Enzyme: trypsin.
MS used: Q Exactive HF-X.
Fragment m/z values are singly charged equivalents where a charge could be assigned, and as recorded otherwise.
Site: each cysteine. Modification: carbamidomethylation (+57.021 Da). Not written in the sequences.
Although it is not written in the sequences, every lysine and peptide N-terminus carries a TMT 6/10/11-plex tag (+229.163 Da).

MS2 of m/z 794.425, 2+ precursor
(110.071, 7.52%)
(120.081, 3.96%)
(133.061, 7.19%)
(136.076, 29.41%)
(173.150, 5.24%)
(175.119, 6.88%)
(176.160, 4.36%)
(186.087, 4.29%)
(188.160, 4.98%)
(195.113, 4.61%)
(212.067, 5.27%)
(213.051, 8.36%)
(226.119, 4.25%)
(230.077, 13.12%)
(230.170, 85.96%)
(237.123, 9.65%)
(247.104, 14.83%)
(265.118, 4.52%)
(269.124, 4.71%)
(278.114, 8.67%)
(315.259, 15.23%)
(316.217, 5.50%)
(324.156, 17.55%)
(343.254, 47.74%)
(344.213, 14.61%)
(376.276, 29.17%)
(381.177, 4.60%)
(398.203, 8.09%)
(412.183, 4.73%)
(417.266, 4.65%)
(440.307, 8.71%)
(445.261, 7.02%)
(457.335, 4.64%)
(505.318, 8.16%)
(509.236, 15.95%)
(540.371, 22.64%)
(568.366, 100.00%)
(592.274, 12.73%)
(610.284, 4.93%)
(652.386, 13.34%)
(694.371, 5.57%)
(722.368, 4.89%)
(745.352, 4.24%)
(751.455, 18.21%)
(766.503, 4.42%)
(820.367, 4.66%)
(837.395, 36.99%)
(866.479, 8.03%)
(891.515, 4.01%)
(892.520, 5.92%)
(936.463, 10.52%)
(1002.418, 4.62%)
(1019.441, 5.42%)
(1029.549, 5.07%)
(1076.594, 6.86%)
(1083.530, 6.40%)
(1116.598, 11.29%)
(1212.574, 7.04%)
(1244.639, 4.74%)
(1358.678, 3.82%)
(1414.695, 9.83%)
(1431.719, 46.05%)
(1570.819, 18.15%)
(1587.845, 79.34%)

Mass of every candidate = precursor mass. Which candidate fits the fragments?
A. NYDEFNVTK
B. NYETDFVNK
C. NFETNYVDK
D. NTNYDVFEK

Option D: NTNYDVFEK.

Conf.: 99%
Marked peaks:
230.170: intact tag
1587.845: precursor
837.395: b5
136.076: immonium Y
376.276: y1
751.455: y4
344.213: b1
652.386: y3
936.463: b6
505.318: y2
866.479: y5
1212.574: b8
445.261: b2
1083.530: b7
694.371: a4
316.217: a1
1029.549: y6
722.368: b4
1244.639: y8
820.367: b5-NH3
417.266: a2
120.081: immonium F